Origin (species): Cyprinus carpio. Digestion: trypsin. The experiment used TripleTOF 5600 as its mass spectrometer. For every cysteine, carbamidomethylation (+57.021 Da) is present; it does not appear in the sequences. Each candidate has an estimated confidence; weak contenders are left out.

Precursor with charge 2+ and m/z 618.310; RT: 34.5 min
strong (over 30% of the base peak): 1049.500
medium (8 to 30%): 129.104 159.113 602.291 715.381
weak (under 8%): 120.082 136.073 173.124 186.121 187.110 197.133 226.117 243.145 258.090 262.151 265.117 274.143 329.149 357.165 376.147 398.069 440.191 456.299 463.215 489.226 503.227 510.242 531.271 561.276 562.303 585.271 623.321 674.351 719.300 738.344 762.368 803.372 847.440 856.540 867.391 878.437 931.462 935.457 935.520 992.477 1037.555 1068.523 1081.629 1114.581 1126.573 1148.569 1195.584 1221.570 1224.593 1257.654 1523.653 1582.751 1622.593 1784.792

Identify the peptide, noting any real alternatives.
1. SVGGGYIYTYR, 99%

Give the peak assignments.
[(136.073, "imm. Y"), (159.113, "a2"), (187.110, "b2"), (226.117, "b3-18"), (265.117, "int(YT)"), (503.227, "b6-18"), (602.291, "y4"), (715.381, "y5"), (878.437, "y6"), (935.457, "y7"), (992.477, "y8"), (1049.500, "y9"), (1148.569, "y10")]

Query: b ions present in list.
b2.

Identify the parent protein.
Splicing factor 3B subunit 3 (LOC109070446, A0A9Q9Z260), residues 919 to 929; it is shared, with other genes numbering 21.

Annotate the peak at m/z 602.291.
The ion y4 accounts for m/z 602.291: the last 4 residues (YTYR), charge 1+.